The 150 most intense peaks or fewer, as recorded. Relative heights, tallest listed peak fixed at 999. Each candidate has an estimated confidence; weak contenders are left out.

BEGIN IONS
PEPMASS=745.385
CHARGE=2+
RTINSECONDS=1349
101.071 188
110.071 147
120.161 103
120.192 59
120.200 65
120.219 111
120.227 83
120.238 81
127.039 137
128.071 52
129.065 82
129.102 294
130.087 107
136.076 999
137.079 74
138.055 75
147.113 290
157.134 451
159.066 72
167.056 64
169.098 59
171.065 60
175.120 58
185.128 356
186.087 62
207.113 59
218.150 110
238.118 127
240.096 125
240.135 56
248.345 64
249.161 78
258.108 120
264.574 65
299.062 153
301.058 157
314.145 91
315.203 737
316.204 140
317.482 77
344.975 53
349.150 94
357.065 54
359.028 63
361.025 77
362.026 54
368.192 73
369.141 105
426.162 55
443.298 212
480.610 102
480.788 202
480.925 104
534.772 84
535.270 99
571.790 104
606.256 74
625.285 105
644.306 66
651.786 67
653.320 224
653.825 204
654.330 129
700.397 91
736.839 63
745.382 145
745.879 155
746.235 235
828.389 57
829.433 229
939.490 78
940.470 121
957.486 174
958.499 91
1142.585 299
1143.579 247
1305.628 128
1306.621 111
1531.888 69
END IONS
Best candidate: ALYGQQEQEKPAK
Chance of being right: 0.99
Also possible: -
Modifications: none; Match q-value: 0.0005; Source protein: U3 small nucleolar RNA-associated protein 18 homolog (wcd, Q9V7P1); Order not fixed by the main ion series: A1-L2, G4-Q5, Q8-E9
Labelled peaks: 101.07 = imm. Q, 129.10 = y1-H2O, 130.09 = y1-NH3, 136.08 = imm. Y, 137.08 = imm. Y 13C, 147.11 = y1, 157.13 = a2, 169.10 = internal PA, 185.13 = b2, 186.09 = internal GQ, 218.15 = y2, 240.10 = internal QE-H2O, 258.11 = internal QE, 314.15 = internal GQQ, 315.20 = y3, 316.20 = y3 13C, 349.15 = internal YGQ, 443.30 = y4, 534.77 = y9-NH3++, 535.27 = y9-NH3++ 13C, 571.79 = y10++, 644.31 = b6-NH3, 653.32 = y11++, 653.83 = y11++ 13C, 654.33 = y11++ 13C2, 700.40 = y6, 745.38 = parent++, 745.88 = parent++ 13C, 829.43 = y7, 939.49 = y8-H2O, 940.47 = y8-NH3, 957.49 = y8, 1142.59 = y10, 1143.58 = y10 13C, 1305.63 = y11, 1306.62 = y11 13C

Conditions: Taxonomy: Drosophila melanogaster. The digest was prepared with trypsin. Acquisition details: instrument Q Exactive, fragmentation HCD.